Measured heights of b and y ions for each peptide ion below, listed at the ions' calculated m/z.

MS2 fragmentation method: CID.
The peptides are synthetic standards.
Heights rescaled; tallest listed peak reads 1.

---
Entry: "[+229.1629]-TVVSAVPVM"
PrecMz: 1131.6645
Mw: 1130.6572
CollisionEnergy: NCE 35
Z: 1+
ms2:
- mz: 430.286
  intensity: 0.040
  assignment: "b(2)"
- mz: 529.355
  intensity: 0.070
  assignment: "b(3)"
- mz: 616.387
  intensity: 0.110
  assignment: "b(4)"
- mz: 687.424
  intensity: 0.400
  assignment: "b(5)"
- mz: 786.492
  intensity: 1.000
  assignment: "b(6)"
- mz: 883.545
  intensity: 0.020
  assignment: "b(7)"
- mz: 982.613
  intensity: 0.140
  assignment: "b(8)"

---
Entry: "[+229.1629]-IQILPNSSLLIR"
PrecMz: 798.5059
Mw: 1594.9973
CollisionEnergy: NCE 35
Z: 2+
ms2:
- mz: 343.254
  intensity: 0.280
  assignment: "b(1)"
- mz: 344.721
  intensity: 0.040
  assignment: "y(6)^2"
- mz: 401.287
  intensity: 0.010
  assignment: "y(3)"
- mz: 471.313
  intensity: 0.530
  assignment: "b(2)"
- mz: 514.371
  intensity: 0.030
  assignment: "y(4)"
- mz: 584.397
  intensity: 0.490
  assignment: "b(3)"
- mz: 601.403
  intensity: 0.030
  assignment: "y(5)"
- mz: 688.435
  intensity: 0.040
  assignment: "y(6)"
- mz: 697.481
  intensity: 0.810
  assignment: "b(4)"
- mz: 899.531
  intensity: 1.000
  assignment: "y(8)"
- mz: 908.577
  intensity: 0.030
  assignment: "b(6)"
- mz: 995.609
  intensity: 0.040
  assignment: "b(7)"
- mz: 1012.615
  intensity: 0.490
  assignment: "y(9)"
- mz: 1082.641
  intensity: 0.060
  assignment: "b(8)"
- mz: 1125.699
  intensity: 0.280
  assignment: "y(10)"
- mz: 1195.725
  intensity: 0.070
  assignment: "b(9)"
- mz: 1253.758
  intensity: 0.500
  assignment: "y(11)"
- mz: 1308.809
  intensity: 0.090
  assignment: "b(10)"
- mz: 1421.893
  intensity: 0.090
  assignment: "b(11)"

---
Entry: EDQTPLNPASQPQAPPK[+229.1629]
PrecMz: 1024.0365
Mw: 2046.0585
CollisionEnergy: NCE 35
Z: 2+
ms2:
- mz: 376.276
  intensity: 0.170
  assignment: "y(1)"
- mz: 473.328
  intensity: 0.060
  assignment: "y(2)"
- mz: 474.183
  intensity: 0.030
  assignment: "b(4)"
- mz: 570.381
  intensity: 0.730
  assignment: "y(3)"
- mz: 571.236
  intensity: 0.280
  assignment: "b(5)"
- mz: 625.359
  intensity: 0.030
  assignment: "y(10)^2"
- mz: 641.418
  intensity: 0.110
  assignment: "y(4)"
- mz: 682.380
  intensity: 0.020
  assignment: "y(11)^2"
- mz: 684.320
  intensity: 0.020
  assignment: "b(6)"
- mz: 769.477
  intensity: 0.020
  assignment: "y(5)"
- mz: 787.449
  intensity: 0.390
  assignment: "y(13)^2"
- mz: 798.363
  intensity: 0.110
  assignment: "b(7)"
- mz: 837.972
  intensity: 0.090
  assignment: "y(14)^2"
- mz: 866.530
  intensity: 1.000
  assignment: "y(6)"
- mz: 895.416
  intensity: 0.010
  assignment: "b(8)"
- mz: 902.002
  intensity: 0.030
  assignment: "y(15)^2"
- mz: 959.515
  intensity: 0.090
  assignment: "y(16)^2"
- mz: 966.453
  intensity: 0.040
  assignment: "b(9)"
- mz: 994.588
  intensity: 0.120
  assignment: "y(7)"
- mz: 1053.485
  intensity: 0.030
  assignment: "b(10)"
- mz: 1081.620
  intensity: 0.110
  assignment: "y(8)"
- mz: 1152.657
  intensity: 0.010
  assignment: "y(9)"
- mz: 1181.543
  intensity: 0.230
  assignment: "b(11)"
- mz: 1249.710
  intensity: 0.430
  assignment: "y(10)"
- mz: 1363.753
  intensity: 0.060
  assignment: "y(11)"
- mz: 1406.655
  intensity: 0.030
  assignment: "b(13)"
- mz: 1477.692
  intensity: 0.210
  assignment: "b(14)"
- mz: 1573.890
  intensity: 0.020
  assignment: "y(13)"
- mz: 1574.745
  intensity: 0.040
  assignment: "b(15)"
- mz: 1671.797
  intensity: 0.010
  assignment: "b(16)"

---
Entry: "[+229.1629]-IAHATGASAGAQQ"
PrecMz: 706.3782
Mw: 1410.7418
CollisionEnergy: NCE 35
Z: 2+
ms2:
- mz: 275.135
  intensity: 0.030
  assignment: "y(2)"
- mz: 343.254
  intensity: 0.020
  assignment: "b(1)"
- mz: 390.732
  intensity: 0.020
  assignment: "b(6)^2"
- mz: 403.194
  intensity: 0.020
  assignment: "y(4)"
- mz: 414.291
  intensity: 0.030
  assignment: "b(2)"
- mz: 426.250
  intensity: 0.020
  assignment: "b(7)^2"
- mz: 469.766
  intensity: 0.040
  assignment: "b(8)^2"
- mz: 474.231
  intensity: 0.040
  assignment: "y(5)"
- mz: 505.285
  intensity: 0.040
  assignment: "b(9)^2"
- mz: 533.796
  intensity: 0.260
  assignment: "b(10)^2"
- mz: 535.255
  intensity: 0.020
  assignment: "y(12)^2"
- mz: 551.350
  intensity: 0.080
  assignment: "b(3)"
- mz: 561.263
  intensity: 0.070
  assignment: "y(6)"
- mz: 569.314
  intensity: 0.330
  assignment: "b(11)^2"
- mz: 622.387
  intensity: 0.080
  assignment: "b(4)"
- mz: 632.300
  intensity: 0.110
  assignment: "y(7)"
- mz: 633.344
  intensity: 1.000
  assignment: "b(12)^2"
- mz: 689.321
  intensity: 0.210
  assignment: "y(8)"
- mz: 723.435
  intensity: 0.040
  assignment: "b(5)"
- mz: 780.457
  intensity: 0.030
  assignment: "b(6)"
- mz: 790.369
  intensity: 0.030
  assignment: "y(9)"
- mz: 851.494
  intensity: 0.160
  assignment: "b(7)"
- mz: 861.406
  intensity: 0.030
  assignment: "y(10)"
- mz: 938.526
  intensity: 0.080
  assignment: "b(8)"
- mz: 998.465
  intensity: 0.020
  assignment: "y(11)"
- mz: 1009.563
  intensity: 0.080
  assignment: "b(9)"
- mz: 1066.584
  intensity: 0.060
  assignment: "b(10)"
- mz: 1069.502
  intensity: 0.020
  assignment: "y(12)"
- mz: 1137.621
  intensity: 0.180
  assignment: "b(11)"
- mz: 1265.680
  intensity: 0.030
  assignment: "b(12)"

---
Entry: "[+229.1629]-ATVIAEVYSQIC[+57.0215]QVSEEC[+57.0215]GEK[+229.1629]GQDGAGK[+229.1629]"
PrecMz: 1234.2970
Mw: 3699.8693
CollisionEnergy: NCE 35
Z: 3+
ms2:
- mz: 376.276
  intensity: 0.030
  assignment: "y(1)"
- mz: 402.255
  intensity: 0.040
  assignment: "b(2)"
- mz: 433.297
  intensity: 0.040
  assignment: "y(2)"
- mz: 501.323
  intensity: 0.090
  assignment: "b(3)"
- mz: 504.334
  intensity: 0.010
  assignment: "y(3)"
- mz: 561.356
  intensity: 0.410
  assignment: "y(4)"
- mz: 609.864
  intensity: 0.060
  assignment: "y(8)^2"
- mz: 614.407
  intensity: 0.110
  assignment: "b(4)"
- mz: 676.383
  intensity: 0.060
  assignment: "y(5)"
- mz: 685.445
  intensity: 0.120
  assignment: "b(5)"
- mz: 804.441
  intensity: 0.020
  assignment: "y(6)"
- mz: 814.487
  intensity: 0.230
  assignment: "b(6)"
- mz: 847.433
  intensity: 0.080
  assignment: "y(12)^2"
- mz: 861.463
  intensity: 0.080
  assignment: "y(7)"
- mz: 911.954
  intensity: 0.030
  assignment: "y(13)^2"
- mz: 913.556
  intensity: 0.230
  assignment: "b(7)"
- mz: 955.470
  intensity: 0.180
  assignment: "y(14)^2"
- mz: 1005.004
  intensity: 0.080
  assignment: "y(15)^2"
- mz: 1076.619
  intensity: 0.150
  assignment: "b(8)"
- mz: 1163.651
  intensity: 0.090
  assignment: "b(9)"
- mz: 1205.591
  intensity: 0.130
  assignment: "y(18)^2"
- mz: 1218.721
  intensity: 0.050
  assignment: "y(8)"
- mz: 1269.620
  intensity: 0.060
  assignment: "y(19)^2"
- mz: 1291.710
  intensity: 0.070
  assignment: "b(10)"
- mz: 1313.136
  intensity: 0.190
  assignment: "y(20)^2"
- mz: 1347.763
  intensity: 0.010
  assignment: "y(9)"
- mz: 1394.668
  intensity: 0.300
  assignment: "y(21)^2"
- mz: 1404.794
  intensity: 0.170
  assignment: "b(11)"
- mz: 1420.714
  intensity: 0.130
  assignment: "b(21)^2"
- mz: 1444.202
  intensity: 0.150
  assignment: "y(22)^2"
- mz: 1449.225
  intensity: 0.030
  assignment: "b(22)^2"
- mz: 1508.723
  intensity: 0.130
  assignment: "y(23)^2"
- mz: 1513.254
  intensity: 0.050
  assignment: "b(23)^2"
- mz: 1544.242
  intensity: 0.270
  assignment: "y(24)^2"
- mz: 1564.815
  intensity: 0.070
  assignment: "y(11)"
- mz: 1570.768
  intensity: 1.000
  assignment: "b(24)^2"
- mz: 1599.278
  intensity: 0.010
  assignment: "b(25)^2"
- mz: 1600.784
  intensity: 0.190
  assignment: "y(25)^2"
- mz: 1634.797
  intensity: 0.050
  assignment: "b(26)^2"
- mz: 1650.318
  intensity: 0.020
  assignment: "y(26)^2"
- mz: 1663.308
  intensity: 0.030
  assignment: "b(27)^2"
- mz: 1692.883
  intensity: 0.070
  assignment: "b(13)"
- mz: 1693.858
  intensity: 0.080
  assignment: "y(12)"
- mz: 1700.842
  intensity: 0.090
  assignment: "y(27)^2"
- mz: 1791.951
  intensity: 0.070
  assignment: "b(14)"
- mz: 1822.901
  intensity: 0.030
  assignment: "y(13)"
- mz: 1878.983
  intensity: 0.030
  assignment: "b(15)"
- mz: 1909.933
  intensity: 0.090
  assignment: "y(14)"

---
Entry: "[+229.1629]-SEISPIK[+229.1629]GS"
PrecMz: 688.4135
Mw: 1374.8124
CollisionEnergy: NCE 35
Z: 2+
ms2:
- mz: 317.202
  intensity: 0.190
  assignment: "b(1)"
- mz: 365.737
  intensity: 0.010
  assignment: "y(5)^2"
- mz: 446.245
  intensity: 1.000
  assignment: "b(2)"
- mz: 520.329
  intensity: 0.340
  assignment: "y(3)"
- mz: 530.316
  intensity: 0.040
  assignment: "y(8)^2"
- mz: 559.329
  intensity: 0.640
  assignment: "b(3)"
- mz: 607.381
  intensity: 0.820
  assignment: "b(7)^2"
- mz: 633.413
  intensity: 0.070
  assignment: "y(4)"
- mz: 635.892
  intensity: 0.700
  assignment: "b(8)^2"
- mz: 646.361
  intensity: 0.760
  assignment: "b(4)"
- mz: 730.466
  intensity: 0.950
  assignment: "y(5)"
- mz: 743.414
  intensity: 0.030
  assignment: "b(5)"
- mz: 817.498
  intensity: 0.990
  assignment: "y(6)"
- mz: 856.498
  intensity: 0.240
  assignment: "b(6)"
- mz: 930.582
  intensity: 0.570
  assignment: "y(7)"
- mz: 1059.625
  intensity: 0.230
  assignment: "y(8)"

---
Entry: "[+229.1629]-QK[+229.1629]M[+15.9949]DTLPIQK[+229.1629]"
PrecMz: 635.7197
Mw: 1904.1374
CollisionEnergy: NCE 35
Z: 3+
ms2:
- mz: 357.739
  intensity: 0.133
  assignment: "y(4)^2"
- mz: 358.229
  intensity: 0.067
  assignment: "b(1)"
- mz: 376.276
  intensity: 0.133
  assignment: "y(1)"
- mz: 489.278
  intensity: 0.467
  assignment: "b(4)^2"
- mz: 504.334
  intensity: 0.267
  assignment: "y(2)"
- mz: 539.802
  intensity: 0.267
  assignment: "b(5)^2"
- mz: 595.836
  intensity: 0.533
  assignment: "y(8)^2"
- mz: 617.418
  intensity: 0.067
  assignment: "y(3)"
- mz: 701.412
  intensity: 0.067
  assignment: "b(8)^2"
- mz: 714.471
  intensity: 1.000
  assignment: "y(4)"
- mz: 715.487
  intensity: 0.333
  assignment: "b(2)"
- mz: 765.442
  intensity: 0.067
  assignment: "b(9)^2"
- mz: 827.555
  intensity: 0.067
  assignment: "y(5)"
- mz: 928.603
  intensity: 0.400
  assignment: "y(6)"
- mz: 1191.681
  intensity: 0.067
  assignment: "b(6)"